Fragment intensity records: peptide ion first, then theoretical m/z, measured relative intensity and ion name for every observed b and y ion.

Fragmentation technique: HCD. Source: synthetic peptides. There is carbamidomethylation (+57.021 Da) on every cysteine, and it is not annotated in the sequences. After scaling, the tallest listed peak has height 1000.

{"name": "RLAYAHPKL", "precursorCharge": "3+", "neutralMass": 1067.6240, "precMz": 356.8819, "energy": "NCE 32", "Mz": [132.102,247.658,260.197,270.192,341.230,356.698,357.250,494.309,504.293,565.346,575.330,712.389], "y": [190,70,350,270,790,80,420,30,640,30,1000,440], "label": ["y1","y4^2","y2","b2","b3","b6^2","y3","y4","b4","y5","b5","b6"]}

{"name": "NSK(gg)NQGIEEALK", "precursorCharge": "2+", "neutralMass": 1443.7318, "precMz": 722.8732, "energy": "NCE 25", "Mz": [147.113,202.082,260.197,331.234,444.220,460.277,558.263,589.319,593.278,622.336,665.852,686.322,702.403,743.343,759.425,856.427,887.483,985.470,1001.526,1114.512,1185.549,1243.664,1298.634], "y": [220,30,110,150,350,150,110,300,50,600,1000,130,90,30,550,90,260,70,850,70,90,90,100], "label": ["y1","b2","y2","y3","b3","y4","b4","y5","b10^2","y10^2","y11^2","b5","y6","b6","y7","b7","y8","b8","y9","b9","b10","y10","b11"]}

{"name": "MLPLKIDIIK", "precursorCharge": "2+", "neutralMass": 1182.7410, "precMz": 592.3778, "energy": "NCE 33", "Mz": [147.113,245.132,260.197,365.247,373.281,421.789,470.315,488.308,526.858,601.392,729.487,811.475,842.571,924.559,939.624,1052.708], "y": [90,110,30,10,40,20,1000,30,60,70,160,10,80,20,370,10], "label": ["y1","b2","y2","y6^2","y3","y7^2","y8^2","y4","y9^2","y5","y6","b7","y7","b8","y8","y9"]}

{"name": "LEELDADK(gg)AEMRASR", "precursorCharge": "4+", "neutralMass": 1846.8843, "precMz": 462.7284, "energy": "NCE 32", "Mz": [175.119,243.134,245.148,262.151,310.668,333.188,372.177,375.190,393.196,410.708,416.875,455.218,485.261,492.912,514.748,531.777,589.291,600.288,620.330,624.809,682.323,738.865,803.386,820.409], "y": [60,240,10,20,230,30,80,70,20,430,40,50,10,20,10,460,440,30,30,650,1000,360,100,10], "label": ["y1","b2","y4^2","y2","y5^2","y3","b3","y6^2","y9^3","y7^2","y10^3","y11^3","b4","y12^3","b8^2","y8^2","y9^2","b5","y5","y10^2","y11^2","y12^2","y13^2","y7"]}